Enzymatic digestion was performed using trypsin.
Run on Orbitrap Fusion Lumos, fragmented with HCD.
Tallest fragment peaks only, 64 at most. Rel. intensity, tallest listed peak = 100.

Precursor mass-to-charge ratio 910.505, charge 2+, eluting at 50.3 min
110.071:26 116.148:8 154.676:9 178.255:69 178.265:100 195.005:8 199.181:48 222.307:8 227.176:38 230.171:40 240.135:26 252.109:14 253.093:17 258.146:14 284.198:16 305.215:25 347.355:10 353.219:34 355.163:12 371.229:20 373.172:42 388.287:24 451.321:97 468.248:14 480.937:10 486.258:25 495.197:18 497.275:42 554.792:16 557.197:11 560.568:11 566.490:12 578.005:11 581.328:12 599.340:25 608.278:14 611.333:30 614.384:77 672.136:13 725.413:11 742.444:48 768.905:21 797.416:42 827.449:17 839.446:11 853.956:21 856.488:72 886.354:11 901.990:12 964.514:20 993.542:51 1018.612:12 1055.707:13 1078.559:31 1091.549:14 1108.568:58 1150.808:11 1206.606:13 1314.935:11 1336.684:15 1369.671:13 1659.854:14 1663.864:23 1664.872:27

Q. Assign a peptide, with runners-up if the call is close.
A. LLGSLDIDHNQYK(+304.21), 90%

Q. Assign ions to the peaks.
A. y1 451.321 | y2 614.384 | y3 742.444 | y4 856.488 | y5 993.542 | y6 1108.568 | y6²⁺ 554.792 | y7²⁺ 611.333 | y8 1336.684 | y10²⁺ 768.905 | y11²⁺ 797.416 | y12²⁺ 853.956 | b2 227.176 | b3 284.198 | b4 371.229 | b6 599.340 | b8 827.449 | b9 964.514 | b10 1078.559 | b11 1206.606 | b12 1369.671 | y3-NH3 725.413 | y6-NH3 1091.549 | b4-H2O 353.219 | b6-H2O 581.328 | a2 199.181 | precursor-NH3²⁺ 901.990 | int(LGS-H2O) 240.135 | int(HN) 252.109 | int(DH) 253.093 | int(LGS) 258.146 | int(GSLD) 373.172 | int(DHNQ) 495.197 | imm. H 110.071 | cleaved tag 305.215

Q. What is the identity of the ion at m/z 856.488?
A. m/z 856.488 is assigned as y4, that is, the last 4 residues (NQYK), charge 1+.

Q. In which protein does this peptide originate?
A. Myosin-6 (Myh6, Q02566), residues 747 to 759; number of other genes with the same peptide: 1.

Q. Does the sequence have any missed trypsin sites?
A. No missed cleavages.